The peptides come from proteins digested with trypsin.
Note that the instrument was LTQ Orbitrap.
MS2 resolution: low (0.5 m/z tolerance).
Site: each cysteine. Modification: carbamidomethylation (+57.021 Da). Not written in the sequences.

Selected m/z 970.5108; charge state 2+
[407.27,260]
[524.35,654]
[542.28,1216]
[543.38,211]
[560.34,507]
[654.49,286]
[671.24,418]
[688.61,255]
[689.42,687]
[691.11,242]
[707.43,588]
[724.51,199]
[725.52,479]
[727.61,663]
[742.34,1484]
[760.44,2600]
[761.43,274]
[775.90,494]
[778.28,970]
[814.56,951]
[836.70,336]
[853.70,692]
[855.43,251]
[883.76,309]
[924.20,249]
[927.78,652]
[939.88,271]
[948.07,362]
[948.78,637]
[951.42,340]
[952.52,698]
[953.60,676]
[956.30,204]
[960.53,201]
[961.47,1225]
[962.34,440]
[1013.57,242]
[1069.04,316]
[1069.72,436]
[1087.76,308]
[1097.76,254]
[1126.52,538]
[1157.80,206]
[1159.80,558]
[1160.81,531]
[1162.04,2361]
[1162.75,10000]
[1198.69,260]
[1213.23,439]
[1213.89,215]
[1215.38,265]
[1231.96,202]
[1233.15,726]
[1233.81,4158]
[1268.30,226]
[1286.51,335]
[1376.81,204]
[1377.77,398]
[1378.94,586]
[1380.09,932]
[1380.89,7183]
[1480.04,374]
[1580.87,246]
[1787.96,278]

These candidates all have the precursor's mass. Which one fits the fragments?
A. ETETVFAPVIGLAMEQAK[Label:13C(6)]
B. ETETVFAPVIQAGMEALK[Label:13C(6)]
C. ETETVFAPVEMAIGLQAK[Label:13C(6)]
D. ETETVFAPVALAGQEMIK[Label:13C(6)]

B, which is ETETVFAPVIQAGMEALK[Label:13C(6)]. Looking at matched b and y ions, we get 13 for A, 17 for B, 11 for C and 13 for D.

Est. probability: 0.99
Peak labels: 542.28 [b5-H2O]; 543.38 [b5-H2O M+1]; 560.34 [b5]; 654.49 [y6]; 689.42 [b6-H2O]; 691.11 [y13^2]; 707.43 [b6]; 725.52 [y7]; 760.44 [b7-H2O]; 778.28 [b7]; 853.70 [y8]; 961.47 [precursor-H2O^2]; 1069.72 [b10-H2O]; 1087.76 [b10]; 1162.75 [y11]; 1198.69 [b11-NH3]; 1233.81 [y12]; 1380.89 [y13]; 1480.04 [y14]; 1787.96 [b17]